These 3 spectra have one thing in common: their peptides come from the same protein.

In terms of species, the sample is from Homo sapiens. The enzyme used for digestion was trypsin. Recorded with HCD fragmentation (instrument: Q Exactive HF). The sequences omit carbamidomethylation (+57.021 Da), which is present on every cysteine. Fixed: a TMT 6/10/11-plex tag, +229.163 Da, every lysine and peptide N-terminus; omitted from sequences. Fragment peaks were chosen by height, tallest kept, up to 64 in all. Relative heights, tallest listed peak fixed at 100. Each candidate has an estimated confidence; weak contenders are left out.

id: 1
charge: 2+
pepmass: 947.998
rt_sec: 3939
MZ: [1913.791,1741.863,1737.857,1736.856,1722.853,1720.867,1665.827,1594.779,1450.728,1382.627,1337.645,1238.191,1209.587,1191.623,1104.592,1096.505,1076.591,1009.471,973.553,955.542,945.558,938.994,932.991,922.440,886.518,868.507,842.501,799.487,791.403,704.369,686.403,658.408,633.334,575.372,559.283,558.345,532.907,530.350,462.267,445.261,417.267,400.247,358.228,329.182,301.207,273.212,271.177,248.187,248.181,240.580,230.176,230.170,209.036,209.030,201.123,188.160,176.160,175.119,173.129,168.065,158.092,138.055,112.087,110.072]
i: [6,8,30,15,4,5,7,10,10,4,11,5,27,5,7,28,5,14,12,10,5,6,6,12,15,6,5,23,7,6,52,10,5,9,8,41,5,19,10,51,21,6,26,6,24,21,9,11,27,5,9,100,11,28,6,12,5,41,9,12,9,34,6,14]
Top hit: AGSLQLSSMSAGNSSLR (confidence 99%)
Ion assignments:
immonium R-NH3: 112.09
y1-NH3: 158.09
internal SL-CO: 173.13
y1: 175.12
internal SL: 201.12
whole tag: 230.17
y2-NH3: 271.18
a1: 273.21
b1: 301.21
internal SLQ: 329.18
b2: 358.23
a3: 417.27
b3: 445.26
y4: 462.27
a4: 530.35
b4: 558.35
y5-NH3: 559.28
y6: 633.33
a5: 658.41
b5: 686.40
y7: 704.37
y8: 791.40
b6: 799.49
b7-H2O: 868.51
b7: 886.52
y9: 922.44
precursor-H2O++: 938.99
a8: 945.56
b8-H2O: 955.54
b8: 973.55
y10: 1009.47
a9: 1076.59
y11: 1096.51
b9: 1104.59
b10: 1191.62
y12: 1209.59
y13: 1337.65
y14: 1450.73
y16: 1594.78
b16: 1720.87

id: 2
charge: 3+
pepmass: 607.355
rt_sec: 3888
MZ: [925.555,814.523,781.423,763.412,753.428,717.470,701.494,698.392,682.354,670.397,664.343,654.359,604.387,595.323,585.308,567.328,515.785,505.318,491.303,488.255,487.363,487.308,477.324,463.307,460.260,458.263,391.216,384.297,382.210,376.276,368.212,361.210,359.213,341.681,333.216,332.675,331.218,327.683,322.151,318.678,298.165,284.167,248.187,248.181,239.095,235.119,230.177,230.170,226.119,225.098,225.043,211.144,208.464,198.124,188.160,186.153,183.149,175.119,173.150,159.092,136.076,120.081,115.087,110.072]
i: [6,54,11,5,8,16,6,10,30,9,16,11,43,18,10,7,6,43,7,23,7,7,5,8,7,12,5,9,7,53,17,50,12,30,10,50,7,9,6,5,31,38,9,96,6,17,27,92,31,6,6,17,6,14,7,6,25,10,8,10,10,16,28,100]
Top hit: MPHSVPQPLVEK (confidence 99%)
Ion assignments:
immonium H: 110.07
internal PL-CO: 183.15
internal PQ-CO: 198.12
internal PL: 211.14
internal HS: 225.10
internal PQ: 226.12
whole tag: 230.17
internal PH: 235.12
b3++: 298.17
internal PHS: 322.15
b4-H2O++: 332.68
a1: 333.22
b4++: 341.68
b1: 361.21
y1: 376.28
b5-H2O++: 382.21
b5++: 391.22
b2: 458.26
y2-H2O: 487.31
y2: 505.32
a3: 567.33
b3: 595.32
y3: 604.39
a4: 654.36
b4-H2O: 664.34
b4: 682.35
y4: 717.47
a5: 753.43
b5-H2O: 763.41
b5: 781.42
y5: 814.52
y6-NH3: 925.56

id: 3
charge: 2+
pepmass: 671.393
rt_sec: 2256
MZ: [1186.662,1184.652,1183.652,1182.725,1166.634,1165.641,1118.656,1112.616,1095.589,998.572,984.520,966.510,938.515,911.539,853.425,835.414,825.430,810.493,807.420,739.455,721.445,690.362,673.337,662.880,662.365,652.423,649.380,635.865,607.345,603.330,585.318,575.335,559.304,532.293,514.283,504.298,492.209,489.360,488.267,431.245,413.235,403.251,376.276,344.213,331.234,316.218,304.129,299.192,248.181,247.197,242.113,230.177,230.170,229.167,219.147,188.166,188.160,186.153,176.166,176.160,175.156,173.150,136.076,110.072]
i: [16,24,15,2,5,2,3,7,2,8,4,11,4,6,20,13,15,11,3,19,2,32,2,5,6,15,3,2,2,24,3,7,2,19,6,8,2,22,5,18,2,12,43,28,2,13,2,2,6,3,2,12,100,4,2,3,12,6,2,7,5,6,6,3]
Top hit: NSTASYLK (confidence 99%)
Ion assignments:
immonium Y: 136.08
whole tag: 230.17
a1: 316.22
b1: 344.21
y1: 376.28
a2: 403.25
b2-H2O: 413.24
b2: 431.25
y2: 489.36
a3: 504.30
b3-H2O: 514.28
b3: 532.29
a4: 575.34
b4-H2O: 585.32
b4: 603.33
y3: 652.42
a5: 662.37
precursor-NH3++: 662.88
b5-NH3: 673.34
b5: 690.36
y4-H2O: 721.45
y4: 739.46
y5: 810.49
a6: 825.43
b6-H2O: 835.41
b6: 853.43
y6: 911.54
a7: 938.52
b7: 966.51
y7: 998.57

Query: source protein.
Cordon-bleu protein-like 1 (COBLL1, Q53SF7).

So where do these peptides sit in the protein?
AGSLQLSSMSAGNSSLR (342-358), NSTASYLK (695-702), MPHSVPQPLVEK (922-933).

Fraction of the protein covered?
37/1128 residues (3%).